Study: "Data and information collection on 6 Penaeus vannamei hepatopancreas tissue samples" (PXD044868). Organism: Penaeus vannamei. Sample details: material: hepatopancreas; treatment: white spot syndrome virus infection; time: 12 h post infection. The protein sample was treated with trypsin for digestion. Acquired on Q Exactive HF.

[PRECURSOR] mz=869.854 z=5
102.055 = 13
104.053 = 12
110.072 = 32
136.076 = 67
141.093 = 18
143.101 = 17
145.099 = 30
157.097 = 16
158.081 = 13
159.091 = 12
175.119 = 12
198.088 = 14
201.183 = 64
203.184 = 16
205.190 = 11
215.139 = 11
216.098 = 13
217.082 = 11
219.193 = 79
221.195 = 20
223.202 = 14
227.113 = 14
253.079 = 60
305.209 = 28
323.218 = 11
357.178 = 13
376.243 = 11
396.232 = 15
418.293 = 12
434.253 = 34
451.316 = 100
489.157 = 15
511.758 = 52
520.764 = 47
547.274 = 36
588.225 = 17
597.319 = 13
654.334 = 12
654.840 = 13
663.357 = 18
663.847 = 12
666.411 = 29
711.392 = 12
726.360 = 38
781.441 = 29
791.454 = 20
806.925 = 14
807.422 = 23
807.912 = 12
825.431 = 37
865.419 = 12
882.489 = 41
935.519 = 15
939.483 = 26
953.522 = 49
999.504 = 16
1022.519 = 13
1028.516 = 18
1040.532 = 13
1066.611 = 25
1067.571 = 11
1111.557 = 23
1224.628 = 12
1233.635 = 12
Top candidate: [iTRAQ8plex]-EYEVNTALTLDSDK[iTRAQ8plex]DYIVGDNSDIIATDSQK[iTRAQ8plex], probability 0.99
Mods: an iTRAQ 8-plex tag on the N-terminus, an iTRAQ 8-plex tag on K14 and an iTRAQ 8-plex tag on K31 | Formula: C167[13C]21H302N45[15N]3O68 | Calculated monoisotopic mass: 4344.2265 Da | Matched intensity: 40% | Backbone bonds with an ion: 15 of 30 | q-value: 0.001 | Species: Penaeus vannamei | Residues whose order the peaks leave open: T9-Y16, I17-I24, S29-Q30
Peak annotations:
102.055	immonium E
136.076	immonium Y
434.253	b(1)
451.316	y(1)
597.319	b(2)
666.411	y(3)
726.360	b(3)
781.441	y(4)
807.422	b(4)-H2O
825.431	b(4)
882.489	y(5)
935.519	y(6)-H2O
939.483	b(5)
953.522	y(6)
1022.519	b(6)-H2O
1040.532	b(6)
1066.611	y(7)
1111.557	b(7)
1224.628	b(8)
1233.635	b(16)++